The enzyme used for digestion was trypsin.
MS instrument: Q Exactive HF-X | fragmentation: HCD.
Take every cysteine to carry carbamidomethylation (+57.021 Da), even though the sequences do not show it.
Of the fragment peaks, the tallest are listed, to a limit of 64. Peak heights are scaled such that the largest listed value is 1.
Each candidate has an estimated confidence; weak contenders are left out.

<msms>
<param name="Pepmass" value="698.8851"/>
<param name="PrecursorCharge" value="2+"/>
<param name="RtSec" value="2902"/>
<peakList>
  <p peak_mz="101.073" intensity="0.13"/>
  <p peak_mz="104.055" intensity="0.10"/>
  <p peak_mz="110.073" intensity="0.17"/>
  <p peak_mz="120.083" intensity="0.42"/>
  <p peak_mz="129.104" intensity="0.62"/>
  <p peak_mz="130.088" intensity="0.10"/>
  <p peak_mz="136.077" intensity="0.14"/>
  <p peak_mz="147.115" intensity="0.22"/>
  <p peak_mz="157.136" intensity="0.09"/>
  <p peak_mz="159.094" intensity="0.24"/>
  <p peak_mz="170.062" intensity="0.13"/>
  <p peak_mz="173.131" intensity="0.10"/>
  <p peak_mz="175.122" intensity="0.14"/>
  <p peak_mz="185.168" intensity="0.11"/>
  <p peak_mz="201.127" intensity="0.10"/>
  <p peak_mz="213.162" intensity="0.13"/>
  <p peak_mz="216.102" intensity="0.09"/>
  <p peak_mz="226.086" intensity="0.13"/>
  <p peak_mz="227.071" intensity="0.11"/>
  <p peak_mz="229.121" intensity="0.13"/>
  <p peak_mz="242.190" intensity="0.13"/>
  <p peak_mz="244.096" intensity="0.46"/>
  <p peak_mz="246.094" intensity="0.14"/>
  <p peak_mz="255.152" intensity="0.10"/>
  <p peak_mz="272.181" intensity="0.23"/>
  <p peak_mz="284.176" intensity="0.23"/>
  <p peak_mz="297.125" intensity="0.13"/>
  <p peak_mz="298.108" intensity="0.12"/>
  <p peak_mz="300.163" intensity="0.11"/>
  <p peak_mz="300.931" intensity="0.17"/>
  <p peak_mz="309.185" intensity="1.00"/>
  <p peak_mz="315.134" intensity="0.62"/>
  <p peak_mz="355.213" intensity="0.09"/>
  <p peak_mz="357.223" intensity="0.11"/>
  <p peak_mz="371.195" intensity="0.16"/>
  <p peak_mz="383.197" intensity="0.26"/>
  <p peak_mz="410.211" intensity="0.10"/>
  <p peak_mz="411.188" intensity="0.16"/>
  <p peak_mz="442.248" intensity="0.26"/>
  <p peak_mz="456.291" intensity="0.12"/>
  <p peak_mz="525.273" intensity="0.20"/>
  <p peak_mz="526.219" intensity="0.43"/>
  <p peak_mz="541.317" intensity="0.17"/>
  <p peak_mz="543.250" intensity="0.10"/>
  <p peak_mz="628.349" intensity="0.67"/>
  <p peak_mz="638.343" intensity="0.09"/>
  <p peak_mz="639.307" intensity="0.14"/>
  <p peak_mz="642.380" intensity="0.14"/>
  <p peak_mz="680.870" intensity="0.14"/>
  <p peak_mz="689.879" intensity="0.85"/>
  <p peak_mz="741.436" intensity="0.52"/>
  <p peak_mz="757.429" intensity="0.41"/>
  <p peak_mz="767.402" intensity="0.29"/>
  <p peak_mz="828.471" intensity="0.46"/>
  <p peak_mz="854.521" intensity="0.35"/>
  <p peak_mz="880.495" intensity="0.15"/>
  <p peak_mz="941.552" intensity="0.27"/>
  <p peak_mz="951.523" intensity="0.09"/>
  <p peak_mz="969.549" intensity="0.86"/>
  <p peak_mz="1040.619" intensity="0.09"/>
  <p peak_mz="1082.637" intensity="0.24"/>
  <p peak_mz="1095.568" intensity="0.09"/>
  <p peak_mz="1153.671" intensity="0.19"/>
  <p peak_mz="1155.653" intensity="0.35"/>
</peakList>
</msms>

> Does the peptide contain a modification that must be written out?
No, none to report.

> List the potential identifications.
- QDAIDLLSVSAHK, very strong, 99%

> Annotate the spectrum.
a_1: 101.073
immonium H: 110.073
y_1-H2O: 129.104
y_1-NH3: 130.088
y_1: 147.115
internal LS-CO: 173.131
internal LS: 201.127
a_2: 216.102
b_2-H2O: 226.086
b_2-NH3: 227.071
internal ID: 229.121
b_2: 244.096
y_2: 284.176
b_3-H2O: 297.125
b_3-NH3: 298.108
b_3: 315.134
y_3: 355.213
b_4-H2O: 410.211
y_4: 442.248
b_5-NH3: 526.219
y_5: 541.317
b_5: 543.250
y_6: 628.349
b_6-NH3: 639.307
precursor-H2O²⁺: 689.879
y_7: 741.436
y_8: 854.521
y_9: 969.549
y_10: 1082.637
y_11: 1153.671

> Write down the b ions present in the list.
b2, b3 and b5.